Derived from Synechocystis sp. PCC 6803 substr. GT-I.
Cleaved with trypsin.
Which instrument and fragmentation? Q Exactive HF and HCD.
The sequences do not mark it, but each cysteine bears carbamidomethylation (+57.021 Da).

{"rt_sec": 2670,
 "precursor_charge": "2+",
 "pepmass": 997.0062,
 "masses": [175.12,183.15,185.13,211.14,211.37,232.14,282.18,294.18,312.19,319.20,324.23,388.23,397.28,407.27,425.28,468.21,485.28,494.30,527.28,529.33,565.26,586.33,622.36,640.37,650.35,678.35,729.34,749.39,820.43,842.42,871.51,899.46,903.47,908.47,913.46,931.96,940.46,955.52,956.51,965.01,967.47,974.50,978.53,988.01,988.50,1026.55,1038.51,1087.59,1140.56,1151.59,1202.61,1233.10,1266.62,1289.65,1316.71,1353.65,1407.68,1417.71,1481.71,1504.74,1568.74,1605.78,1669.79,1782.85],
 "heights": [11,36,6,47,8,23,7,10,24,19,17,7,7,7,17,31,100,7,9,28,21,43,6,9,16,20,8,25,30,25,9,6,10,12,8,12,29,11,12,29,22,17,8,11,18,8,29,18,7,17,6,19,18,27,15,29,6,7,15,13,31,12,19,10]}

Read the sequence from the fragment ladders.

With m/z 997.0062 and charge 2+, the precursor has a neutral mass of 1991.998 Da.

y ladder from the C-terminus, baseline water + proton = 19.018:
y1 175.12: +156.10 = R
y2 232.14: +57.02 = G
y? 388.23: +156.09 = possibly R, or G + V (order not shown)
y? 485.28: +97.05 = P
y? 586.33: +101.05 = T
y? 749.39: +163.06 = Y
y? 820.43: +71.04 = A
y? 967.47: +147.04 = M(+15.99)
y? 1038.51: +71.04 = A
y? 1151.59: +113.08 = L/I
y? 1266.62: +115.03 = D
y? 1353.65: +87.03 = S
y? 1481.71: +128.06 = Q
y? 1568.74: +87.03 = S
y? 1669.79: +101.05 = T
Spacing between the final y ion and MH+: 323.22 = a stretch that the mass alone does not identify

b ions in order from the N-terminus, measured from a proton (1.007):
b2 211.14: +210.13 = possibly L/I + P (order not shown)
b3 324.23: +113.09 = L/I
b4 425.28: +101.05 = T
b6 640.37: +215.09 = possibly N + T, or Q + S (order not shown)
b8 842.42: +202.05 = possibly D + S (order not shown)
b9 955.52: +113.10 = L/I
b10 1026.55: +71.03 = A
b? 1407.68: +381.13 = a stretch that the mass alone does not identify
b? 1605.78: +198.10 = possibly P + T (order not shown)

Reading, N- to C-terminus: <210.13>LTSQSDLAM[+15.9949]AYTP<156.09>GR (unresolved stretches are given as masses). Any L could be I.

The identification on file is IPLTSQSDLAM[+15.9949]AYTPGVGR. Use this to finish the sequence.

IP accounts for the 210.13 gap (calc. 210.137).
GV accounts for the 156.09 gap (calc. 156.090).
The whole peptide comes to 1991.999 Da, against 1991.998 measured.

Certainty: 99%
Identified fragments:
175.12	y1
183.15	a2
185.13	internal LA
211.14	b2
232.14	y2
294.18	internal PLT-H2O
312.19	internal PLT
324.23	b3
388.23	y4
397.28	a4
407.27	b4-H2O
425.28	b4
485.28	y5
494.30	b5-H2O
527.28	internal PLTSQ
586.33	y6
622.36	b6-H2O
640.37	b6
749.39	y7
820.43	y8
842.42	b8
903.47	y9-CH4SO
908.47	y18-CH4SO^2+
931.96	y18-NH3^2+
940.46	y18^2+
955.52	b9
965.01	precursor-CH4SO^2+
967.47	y9
974.50	y10-CH4SO
988.01	precursor-H2O^2+
988.50	precursor-NH3^2+
1026.55	b10
1038.51	y10
1087.59	y11-CH4SO
1151.59	y11
1202.61	y12-CH4SO
1266.62	y12
1289.65	y13-CH4SO
1353.65	y13
1407.68	b13
1417.71	y14-CH4SO
1481.71	y14
1504.74	y15-CH4SO
1568.74	y15
1605.78	b15
1669.79	y16